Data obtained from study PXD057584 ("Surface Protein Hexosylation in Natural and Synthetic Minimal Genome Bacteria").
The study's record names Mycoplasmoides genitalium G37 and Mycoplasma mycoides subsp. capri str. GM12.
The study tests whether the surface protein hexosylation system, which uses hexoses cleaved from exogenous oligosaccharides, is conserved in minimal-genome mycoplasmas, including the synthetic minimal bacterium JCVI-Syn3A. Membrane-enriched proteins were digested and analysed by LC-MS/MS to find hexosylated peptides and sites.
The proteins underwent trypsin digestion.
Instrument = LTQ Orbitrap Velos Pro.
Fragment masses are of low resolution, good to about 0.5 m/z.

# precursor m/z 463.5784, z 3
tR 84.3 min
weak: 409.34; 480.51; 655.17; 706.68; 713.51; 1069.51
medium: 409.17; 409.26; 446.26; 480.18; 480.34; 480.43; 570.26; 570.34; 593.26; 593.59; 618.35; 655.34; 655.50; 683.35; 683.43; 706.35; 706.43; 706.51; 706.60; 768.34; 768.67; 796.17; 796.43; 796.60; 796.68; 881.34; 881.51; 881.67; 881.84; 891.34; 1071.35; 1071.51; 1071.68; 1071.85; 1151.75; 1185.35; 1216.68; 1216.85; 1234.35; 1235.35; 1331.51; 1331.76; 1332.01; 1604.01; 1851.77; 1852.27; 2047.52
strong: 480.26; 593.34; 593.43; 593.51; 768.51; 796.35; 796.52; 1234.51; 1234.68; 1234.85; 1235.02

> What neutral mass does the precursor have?
The value is 1387.713 Da, the product of (m/z − 1.00728) and 3.

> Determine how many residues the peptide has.
It has 12 residues.

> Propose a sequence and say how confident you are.
GPYDHILIAFDK
Estimated confidence: almost certain, 99%

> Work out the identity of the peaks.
{"y3": 409.26, "b8-H2O²⁺": 446.26, "y4": 480.26, "b5": 570.26, "y5": 593.34, "b6": 683.35, "y6": 706.51, "b7": 796.52, "y9": 1071.68, "y10-H2O": 1216.68, "y10": 1234.85, "y11": 1331.76}

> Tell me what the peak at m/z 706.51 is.
The m/z 706.51 peak is y6, meaning the last 6 residues (LIAFDK), charge 1+.

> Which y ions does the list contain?
y3, y4, y5, y6, y9, y10 and y11.

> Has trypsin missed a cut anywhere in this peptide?
No site was missed.